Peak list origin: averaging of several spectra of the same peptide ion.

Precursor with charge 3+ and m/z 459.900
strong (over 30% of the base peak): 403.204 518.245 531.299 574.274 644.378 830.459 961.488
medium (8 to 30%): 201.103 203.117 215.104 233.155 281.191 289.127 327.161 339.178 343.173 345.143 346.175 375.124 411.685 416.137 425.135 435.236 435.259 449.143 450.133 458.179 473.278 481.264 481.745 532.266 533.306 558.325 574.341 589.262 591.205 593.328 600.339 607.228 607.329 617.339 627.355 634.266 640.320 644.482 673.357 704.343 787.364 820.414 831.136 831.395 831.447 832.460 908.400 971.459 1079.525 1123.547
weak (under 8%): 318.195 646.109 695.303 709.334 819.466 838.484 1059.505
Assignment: VMADMWLKPMR
Certainty: high
Theoretical neutral mass: 1376.6767 Da; Share of listed intensity explained: 43%; Backbone bonds with an ion: 6 of 10; Order not shown by the fragments: V1-M2, A3-D4, P9-R11
Fragment annotation: 203.117 -> a2, 289.127 -> y2-NH3, 403.204 -> y3, 449.143 -> internal MADM, 481.264 -> y7²⁺, 531.299 -> y4, 574.274 -> y9²⁺, 627.355 -> y5-NH3, 644.378 -> y5, 830.459 -> y6, 961.488 -> y7, 1059.505 -> y8-NH3

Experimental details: In terms of species, the sample is from Zea mays. MS2 fragmentation method: CID.